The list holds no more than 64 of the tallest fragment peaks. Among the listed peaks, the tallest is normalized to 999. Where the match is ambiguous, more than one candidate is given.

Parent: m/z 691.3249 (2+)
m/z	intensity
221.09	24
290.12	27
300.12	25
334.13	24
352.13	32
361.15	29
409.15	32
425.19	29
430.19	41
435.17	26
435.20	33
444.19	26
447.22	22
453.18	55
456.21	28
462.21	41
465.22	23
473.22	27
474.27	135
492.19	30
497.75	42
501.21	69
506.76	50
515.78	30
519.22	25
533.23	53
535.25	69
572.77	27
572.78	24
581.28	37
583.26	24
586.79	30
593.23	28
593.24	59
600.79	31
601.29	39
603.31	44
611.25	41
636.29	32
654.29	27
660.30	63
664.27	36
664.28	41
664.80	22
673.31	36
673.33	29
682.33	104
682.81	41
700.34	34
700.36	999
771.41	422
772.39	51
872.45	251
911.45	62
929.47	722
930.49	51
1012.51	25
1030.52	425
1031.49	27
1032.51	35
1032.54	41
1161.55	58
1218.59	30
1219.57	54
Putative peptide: YGMTGTAPEGLER
Est. probability: 0.99
Modified residues: none
Molecular formula: C58H92N16O21S
Calculated mass: 1380.6344 Da
Precursor mass error: +0.6 ppm
Explained intensity: 76%
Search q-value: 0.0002
Protein: Tubulin-like protein CetZ (NEF87_000709, A0ABY6HLN9)
Measured neutral mass: 1380.635 Da
Order not shown by the fragments: G10-R13
Peaks accounted for: 474.27 [y4], 603.31 [y5 +E], 700.36 [y6 +P], 771.41 [y7 +A], 872.45 [y8 +T], 929.47 [y9 +G], 1030.52 [y10 +T], 1161.55 [y11 +M], 581.28 [y11++], 1218.59 [y12 +G], 221.09 [b2 +YG], 352.13 [b3 +M], 453.18 [b4 +T], 611.25 [b6 +GT], 911.45 [y9-H2O], 1012.51 [y10-H2O], 506.76 [y10-H2O++], 572.77 [y11-NH3++], 600.79 [y12-H2O++], 601.29 [y12-NH3++], 334.13 [b3-H2O], 435.17 [b4-H2O], 492.19 [b5-H2O], 593.24 [b6-H2O], 664.28 [b7-H2O], 425.19 [a4], 682.33 [p-H2O++], 682.81 [p-NH3++], 290.12 [internal-GMT]

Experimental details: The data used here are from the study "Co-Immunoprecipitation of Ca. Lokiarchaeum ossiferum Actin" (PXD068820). This sample is of Candidatus Lokiarchaeum ossiferum origin. Experimental condition: material: formaldehyde-crosslinked cell lysate; treatment: IgG beads (control); extract: immunoprecipitation, on-bead digest. Proteins were digested with trypsin. For these measurements the instrument was timsTOF HT.